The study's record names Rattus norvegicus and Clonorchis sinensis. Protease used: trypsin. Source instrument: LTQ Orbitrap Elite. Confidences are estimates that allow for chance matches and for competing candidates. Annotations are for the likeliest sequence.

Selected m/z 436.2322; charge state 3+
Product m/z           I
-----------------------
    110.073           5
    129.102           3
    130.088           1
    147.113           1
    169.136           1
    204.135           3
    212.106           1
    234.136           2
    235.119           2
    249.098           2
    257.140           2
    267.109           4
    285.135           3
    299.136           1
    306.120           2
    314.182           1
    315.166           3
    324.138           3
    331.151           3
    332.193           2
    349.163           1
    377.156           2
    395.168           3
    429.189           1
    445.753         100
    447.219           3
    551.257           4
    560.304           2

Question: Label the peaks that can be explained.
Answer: 110.073 (immonium H); 551.257 (b6); 267.109 (b2); 315.166 (y3-NH3); 447.219 (y4); 204.135 (y2); 395.168 (b4); 129.102 (y1-H2O); 560.304 (y5); 306.120 (b3-H2O); 377.156 (b4-H2O); 332.193 (y3); 249.098 (b2-H2O); 147.113 (y1); 314.182 (y3-H2O); 130.088 (y1-NH3)

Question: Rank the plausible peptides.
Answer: EHGAVGPVLDQGK [90%]

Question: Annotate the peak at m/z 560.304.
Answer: That's y5 at m/z 560.304, in other words the last 5 residues (LDQGK), charge 1+.

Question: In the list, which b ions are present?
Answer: b2, b4 and b6.

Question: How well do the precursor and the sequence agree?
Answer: Using the theoretical m/z of 436.2298, one obtains an error of +5.4 ppm.